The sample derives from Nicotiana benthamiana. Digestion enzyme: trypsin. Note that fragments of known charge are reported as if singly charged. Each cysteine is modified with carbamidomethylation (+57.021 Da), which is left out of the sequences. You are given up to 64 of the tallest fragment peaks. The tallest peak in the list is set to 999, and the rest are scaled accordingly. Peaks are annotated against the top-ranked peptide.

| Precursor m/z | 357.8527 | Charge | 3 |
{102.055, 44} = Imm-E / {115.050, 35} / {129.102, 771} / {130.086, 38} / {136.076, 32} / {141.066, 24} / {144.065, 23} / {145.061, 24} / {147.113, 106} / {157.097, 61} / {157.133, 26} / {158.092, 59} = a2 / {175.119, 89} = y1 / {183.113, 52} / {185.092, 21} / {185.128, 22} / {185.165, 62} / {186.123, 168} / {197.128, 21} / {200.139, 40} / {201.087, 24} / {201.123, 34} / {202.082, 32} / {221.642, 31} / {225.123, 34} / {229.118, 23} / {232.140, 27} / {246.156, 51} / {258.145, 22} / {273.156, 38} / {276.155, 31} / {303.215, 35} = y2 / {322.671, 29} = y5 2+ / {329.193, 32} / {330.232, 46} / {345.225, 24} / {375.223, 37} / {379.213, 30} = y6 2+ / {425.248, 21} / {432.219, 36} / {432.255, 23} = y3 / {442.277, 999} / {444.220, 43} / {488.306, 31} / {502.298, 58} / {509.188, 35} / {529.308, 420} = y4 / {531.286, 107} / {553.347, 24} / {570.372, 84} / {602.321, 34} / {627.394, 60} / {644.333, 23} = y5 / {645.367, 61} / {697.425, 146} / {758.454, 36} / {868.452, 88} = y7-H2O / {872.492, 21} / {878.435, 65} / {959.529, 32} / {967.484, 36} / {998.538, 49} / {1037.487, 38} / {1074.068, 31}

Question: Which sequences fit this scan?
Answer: NAELDPEKR
Probability: 85%

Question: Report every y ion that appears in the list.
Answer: y1, y2, y3, y4, y5 and y6.

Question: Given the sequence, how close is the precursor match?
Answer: Compared with the calculated m/z (357.8525), the error amounts to +0.6 ppm.

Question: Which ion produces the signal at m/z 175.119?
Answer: mz=175.119; ion=y1; description=the last residue (R), charge 1+